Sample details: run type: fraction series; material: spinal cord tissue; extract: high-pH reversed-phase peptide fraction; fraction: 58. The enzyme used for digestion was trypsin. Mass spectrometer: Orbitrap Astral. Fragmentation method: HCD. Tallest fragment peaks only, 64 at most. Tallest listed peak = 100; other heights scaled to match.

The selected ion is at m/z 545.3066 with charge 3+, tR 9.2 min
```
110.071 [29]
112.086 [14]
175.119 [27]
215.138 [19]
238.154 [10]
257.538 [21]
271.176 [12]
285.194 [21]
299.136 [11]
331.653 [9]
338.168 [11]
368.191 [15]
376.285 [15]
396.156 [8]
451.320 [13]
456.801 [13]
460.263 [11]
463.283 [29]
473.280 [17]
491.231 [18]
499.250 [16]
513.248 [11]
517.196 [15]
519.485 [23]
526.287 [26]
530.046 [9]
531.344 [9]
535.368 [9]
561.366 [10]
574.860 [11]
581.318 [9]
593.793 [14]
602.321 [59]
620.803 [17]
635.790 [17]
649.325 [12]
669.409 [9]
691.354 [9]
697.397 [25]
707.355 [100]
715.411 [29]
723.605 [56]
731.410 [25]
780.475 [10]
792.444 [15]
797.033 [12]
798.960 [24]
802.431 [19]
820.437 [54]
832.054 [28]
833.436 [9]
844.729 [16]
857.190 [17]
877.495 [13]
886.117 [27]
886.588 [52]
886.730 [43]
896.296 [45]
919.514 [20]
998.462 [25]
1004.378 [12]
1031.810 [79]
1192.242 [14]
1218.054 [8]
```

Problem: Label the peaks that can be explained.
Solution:
y1	175.119
y5	473.280
y6	602.321
y7	715.411
b2	463.283
b4	707.355
b5	820.437
b6	919.514
y2-NH3	271.176
y7-H2O	697.397
b5-H2O	802.431
a5	792.444
imm R-NH3	112.086

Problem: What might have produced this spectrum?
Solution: (tmtpro)-SAEDLVLEGAGLR
Confidence in the match: 0.99